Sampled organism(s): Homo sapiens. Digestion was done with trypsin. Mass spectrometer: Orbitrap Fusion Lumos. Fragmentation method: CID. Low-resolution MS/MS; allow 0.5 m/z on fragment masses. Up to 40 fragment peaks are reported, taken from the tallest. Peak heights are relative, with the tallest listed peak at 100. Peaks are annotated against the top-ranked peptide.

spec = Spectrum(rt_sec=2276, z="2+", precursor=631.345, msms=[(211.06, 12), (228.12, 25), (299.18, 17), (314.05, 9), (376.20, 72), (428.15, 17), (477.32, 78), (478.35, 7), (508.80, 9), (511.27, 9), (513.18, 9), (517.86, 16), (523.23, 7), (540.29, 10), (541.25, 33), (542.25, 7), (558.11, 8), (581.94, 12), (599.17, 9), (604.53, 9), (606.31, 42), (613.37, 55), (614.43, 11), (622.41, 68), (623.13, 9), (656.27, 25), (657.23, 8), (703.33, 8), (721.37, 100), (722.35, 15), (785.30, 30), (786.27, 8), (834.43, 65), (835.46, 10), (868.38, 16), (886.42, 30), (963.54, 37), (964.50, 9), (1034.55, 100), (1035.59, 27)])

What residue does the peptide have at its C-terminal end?
Lysine, symbol K.

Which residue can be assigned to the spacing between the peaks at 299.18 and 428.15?
The distance between the peaks is 128.97, which fits the residue mass of glutamate (E), 129.04.

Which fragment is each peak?
376.20 is y1 +K(+229.16) | 477.32 is y2 +T | 606.31 is y3 +E | 721.37 is y4 +D | 834.43 is y5 +L | 963.54 is y6 +E | 1034.55 is y7 +A | 517.86 is y7++ | 581.94 is y8++ +Q | 228.12 is b2 +VQ | 299.18 is b3 +A | 428.15 is b4 +E | 541.25 is b5 +L | 656.27 is b6 +D | 785.30 is b7 +E | 886.42 is b8 +T | 703.33 is y4-H2O | 508.80 is y7-H2O++ | 211.06 is b2-NH3 | 523.23 is b5-H2O | 868.38 is b8-H2O | 622.41 is precursor-H2O++ | 478.35 is y2 13C | 542.25 is b5 13C | 657.23 is b6 13C | 722.35 is y4 13C | 786.27 is b7 13C | 835.46 is y5 13C | 964.50 is y6 13C | 1035.59 is y7 13C

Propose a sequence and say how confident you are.
1. VQAELDETK(+229.16) (prob. 0.99)

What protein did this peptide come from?
Synaptobrevin homolog YKT6 (YKT6, O15498), residues 142 to 150.